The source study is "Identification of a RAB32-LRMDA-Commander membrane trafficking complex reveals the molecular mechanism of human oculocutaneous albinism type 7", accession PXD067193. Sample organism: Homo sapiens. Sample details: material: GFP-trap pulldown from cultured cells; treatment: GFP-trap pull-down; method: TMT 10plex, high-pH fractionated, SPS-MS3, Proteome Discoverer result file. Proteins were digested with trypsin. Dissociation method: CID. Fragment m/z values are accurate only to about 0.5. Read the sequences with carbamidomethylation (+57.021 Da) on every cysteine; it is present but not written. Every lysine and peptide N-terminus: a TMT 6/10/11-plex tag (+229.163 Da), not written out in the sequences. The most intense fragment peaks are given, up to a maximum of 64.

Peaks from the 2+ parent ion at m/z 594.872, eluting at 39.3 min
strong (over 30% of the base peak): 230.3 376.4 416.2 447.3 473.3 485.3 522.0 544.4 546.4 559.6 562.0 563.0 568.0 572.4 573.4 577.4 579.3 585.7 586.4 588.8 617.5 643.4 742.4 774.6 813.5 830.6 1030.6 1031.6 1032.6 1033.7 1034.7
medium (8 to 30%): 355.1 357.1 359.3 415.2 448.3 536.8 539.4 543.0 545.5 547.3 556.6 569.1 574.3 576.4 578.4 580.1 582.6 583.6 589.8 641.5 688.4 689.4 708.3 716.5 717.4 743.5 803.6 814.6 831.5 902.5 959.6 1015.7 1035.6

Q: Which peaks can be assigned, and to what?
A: y1 376.4, y2 447.3, y3 546.4, y4 617.5, y5 716.5, y6 830.6, b1 359.3, b2 473.3, b3 572.4, b4 643.4, b5 742.4, b6 813.5, a3 544.4, parent-H2O^2+ 585.7, y2 isotope 448.3, y5 isotope 717.4, b5 isotope 743.5, b6 isotope 814.6, y6 isotope 831.5

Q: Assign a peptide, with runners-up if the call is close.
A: ENVAVAK (prob. 99%)

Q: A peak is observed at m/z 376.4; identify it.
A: At m/z 376.4: y1, corresponding to the last residue (K), charge 1+.

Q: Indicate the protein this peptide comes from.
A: Splicing regulator SDE2 (SDE2, Q6IQ49), residues 363 to 369.

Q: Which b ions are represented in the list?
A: b1, b2, b3, b4, b5 and b6.

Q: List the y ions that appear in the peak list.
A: y1, y2, y3, y4, y5 and y6.